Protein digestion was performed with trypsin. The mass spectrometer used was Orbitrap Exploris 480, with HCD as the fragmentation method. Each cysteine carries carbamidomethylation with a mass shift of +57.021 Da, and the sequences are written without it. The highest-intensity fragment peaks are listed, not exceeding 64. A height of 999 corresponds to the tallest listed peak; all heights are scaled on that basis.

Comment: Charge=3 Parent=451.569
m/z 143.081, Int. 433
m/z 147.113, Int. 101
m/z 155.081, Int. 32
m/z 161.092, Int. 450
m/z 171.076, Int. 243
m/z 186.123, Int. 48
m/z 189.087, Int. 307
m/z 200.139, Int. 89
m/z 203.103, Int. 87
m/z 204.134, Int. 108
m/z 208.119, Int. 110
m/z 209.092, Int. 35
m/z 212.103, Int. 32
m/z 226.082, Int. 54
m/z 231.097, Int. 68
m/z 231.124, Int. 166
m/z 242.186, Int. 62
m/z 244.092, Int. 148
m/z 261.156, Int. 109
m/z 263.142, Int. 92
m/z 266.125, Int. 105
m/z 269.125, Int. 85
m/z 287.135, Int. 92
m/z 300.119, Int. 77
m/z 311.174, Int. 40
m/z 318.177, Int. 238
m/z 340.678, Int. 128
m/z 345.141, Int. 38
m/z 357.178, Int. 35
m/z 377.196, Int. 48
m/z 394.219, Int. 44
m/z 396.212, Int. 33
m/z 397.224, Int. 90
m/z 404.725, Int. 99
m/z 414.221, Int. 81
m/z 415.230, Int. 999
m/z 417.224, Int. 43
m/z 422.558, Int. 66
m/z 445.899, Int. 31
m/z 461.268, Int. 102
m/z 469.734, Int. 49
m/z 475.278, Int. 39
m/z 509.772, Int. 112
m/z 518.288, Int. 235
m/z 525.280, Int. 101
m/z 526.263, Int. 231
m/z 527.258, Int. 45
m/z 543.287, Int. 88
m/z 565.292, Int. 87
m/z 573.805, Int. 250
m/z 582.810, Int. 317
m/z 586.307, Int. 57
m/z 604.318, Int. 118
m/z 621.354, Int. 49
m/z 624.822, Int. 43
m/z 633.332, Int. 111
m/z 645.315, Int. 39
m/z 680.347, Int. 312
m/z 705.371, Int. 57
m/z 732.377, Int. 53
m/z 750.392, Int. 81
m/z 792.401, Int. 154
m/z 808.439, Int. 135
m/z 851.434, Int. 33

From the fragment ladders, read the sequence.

The precursor appears at m/z 451.569 with charge 3+; its neutral mass is 1351.685 Da.

In the y series, reading runs from the C-terminus and begins at water plus a proton (19.018):
y1 147.113: +128.095 = K
y2 204.134: +57.021 = G
y3 261.156: +57.022 = G
y4 318.177: +57.021 = G
y5 415.230: +97.053 = P
y6 543.287: +128.057 = Q
y7 680.347: +137.060 = H
y8 808.439: +128.092 = K
Difference between MH+ and the last y ion: 544.25 = an unread stretch

What the steps support is [gap 544.25]KHQPGGGK; they leave the rest open.

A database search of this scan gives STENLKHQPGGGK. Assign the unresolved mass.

Gap 544.25 -> STENL (544.249)
Peptide mass: 1351.684 Da (calculated).

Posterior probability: 99%
Fragment annotation:
  415.23 y5
  161.09 a2
  582.81 y11^2+
  680.35 y7
  189.09 b2
  573.81 y11-H2O^2+
  171.08 b2-H2O
  318.18 y4
  518.29 y10^2+
  526.26 y6-NH3
  792.40 b7-H2O
  244.09 internal-EN
  808.44 y8
  340.68 y7^2+
  509.77 y10-NH3^2+
  633.33 y12^2+
  208.12 y5^2+
  261.16 y3
  204.13 y2
  266.13 internal-HQ
  461.27 y9^2+
  147.11 y1
  404.73 y8^2+
  543.29 y6
  203.10 internal-TE-CO
  269.13 internal-PGGG
  300.12 b3-H2O
  231.10 internal-TE
  422.56 y12^3+
  242.19 internal-LK
  226.08 internal-EN-H2O
  469.73 b8^2+
  186.12 y2-H2O
  394.22 internal-KHQ
  624.82 y12-NH3^2+
  345.14 internal-TEN
  357.18 internal-ENL
  396.21 y8-NH3^2+
  212.10 internal-PGG
  155.08 internal-PG